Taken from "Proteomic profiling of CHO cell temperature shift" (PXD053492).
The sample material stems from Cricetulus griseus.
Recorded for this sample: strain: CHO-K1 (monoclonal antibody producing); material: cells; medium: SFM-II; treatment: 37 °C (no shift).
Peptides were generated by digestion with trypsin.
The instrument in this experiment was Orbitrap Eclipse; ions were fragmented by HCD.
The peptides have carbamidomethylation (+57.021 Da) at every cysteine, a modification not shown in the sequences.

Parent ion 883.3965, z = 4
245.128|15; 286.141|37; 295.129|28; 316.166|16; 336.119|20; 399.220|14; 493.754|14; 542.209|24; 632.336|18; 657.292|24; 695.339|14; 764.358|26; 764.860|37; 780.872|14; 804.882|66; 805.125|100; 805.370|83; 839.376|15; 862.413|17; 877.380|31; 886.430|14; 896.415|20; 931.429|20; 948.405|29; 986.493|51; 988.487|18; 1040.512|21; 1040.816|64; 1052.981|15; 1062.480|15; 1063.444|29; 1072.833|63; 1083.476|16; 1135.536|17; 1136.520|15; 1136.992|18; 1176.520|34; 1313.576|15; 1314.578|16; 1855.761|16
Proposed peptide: DGYVQVEEYIADLYSEEPGEEEPAWVQTER
Confidence: low, 60%
Neutral mass: 3529.557 Da
Fragment annotation:
245.128|15 <n/a>; 286.141|37 <n/a>; 295.129|28 <n/a>; 316.166|16 <n/a>; 336.119|20 <b3+>; 399.220|14 <n/a>; 493.754|14 <y8++>; 542.209|24 <n/a>; 632.336|18 <y5+>; 657.292|24 <n/a>; 695.339|14 <n/a>; 764.358|26 <y13++>; 764.860|37 <y13++ isotope>; 780.872|14 <n/a>; 804.882|66 <n/a>; 805.125|100 <n/a>; 805.370|83 <n/a>; 839.376|15 <n/a>; 862.413|17 <n/a>; 877.380|31 <n/a>; 886.430|14 <n/a>; 896.415|20 <n/a>; 931.429|20 <n/a>; 948.405|29 <n/a>; 986.493|51 <y8+>; 988.487|18 <n/a>; 1040.512|21 <n/a>; 1040.816|64 <n/a>; 1052.981|15 <n/a>; 1062.480|15 <n/a>; 1063.444|29 <n/a>; 1072.833|63 <n/a>; 1083.476|16 <b9+>; 1135.536|17 <n/a>; 1136.520|15 <n/a>; 1136.992|18 <n/a>; 1176.520|34 <n/a>; 1313.576|15 <n/a>; 1314.578|16 <n/a>; 1855.761|16 <y16-NH3+>